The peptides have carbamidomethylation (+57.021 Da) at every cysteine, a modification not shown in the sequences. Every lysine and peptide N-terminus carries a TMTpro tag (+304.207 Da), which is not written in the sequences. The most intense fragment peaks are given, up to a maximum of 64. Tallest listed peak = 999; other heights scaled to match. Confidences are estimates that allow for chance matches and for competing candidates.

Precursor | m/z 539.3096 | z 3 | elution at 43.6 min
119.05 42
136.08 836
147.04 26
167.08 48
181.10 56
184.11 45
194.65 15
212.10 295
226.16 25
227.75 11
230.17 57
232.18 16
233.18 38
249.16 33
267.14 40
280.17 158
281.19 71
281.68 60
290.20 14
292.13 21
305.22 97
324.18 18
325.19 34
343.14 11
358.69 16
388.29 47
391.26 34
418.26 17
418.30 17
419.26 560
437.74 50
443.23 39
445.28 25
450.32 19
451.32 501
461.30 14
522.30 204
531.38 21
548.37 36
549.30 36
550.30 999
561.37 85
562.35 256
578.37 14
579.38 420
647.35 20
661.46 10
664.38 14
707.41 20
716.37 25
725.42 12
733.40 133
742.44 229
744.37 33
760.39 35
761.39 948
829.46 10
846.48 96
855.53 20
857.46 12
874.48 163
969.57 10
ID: NMPNLYQK
Confidence: almost certain
Modified residues: only the fixed ones
Calculated mass: 1614.9049 Da
Precursor mass error: +1.3 ppm
Matched intensity: 85%
Backbone bonds with an ion: 7 of 7
Protein match: Stress-induced-phosphoprotein 1 (STIP1, P31948)
Residues: 129-136
Ion assignments: imm Y 136.08, PN-CO internal 184.11, PN internal 212.10, y1(2+) 226.16, y2-NH3(2+) 281.68, y2(2+) 290.20, YQ internal 292.13, whole tag 305.22, PNL internal 325.19, MPN internal 343.14, a1 391.26, b1 419.26, y1 451.32, a2 522.30, b2 550.30, y2-H2O 561.37, y2-NH3 562.35, y2 579.38, b3 647.35, y3-NH3 725.42, a4 733.40, y3 742.44, b4-NH3 744.37, b4 761.39, a5 846.48, y4 855.53, b5-NH3 857.46, b5 874.48, y5 969.57

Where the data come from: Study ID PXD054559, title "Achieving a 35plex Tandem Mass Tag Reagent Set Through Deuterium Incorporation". The sample is from Homo sapiens. Sample conditions: material: cells. Proteins were cut into peptides with trypsin. Precursor fragmentation: HCD.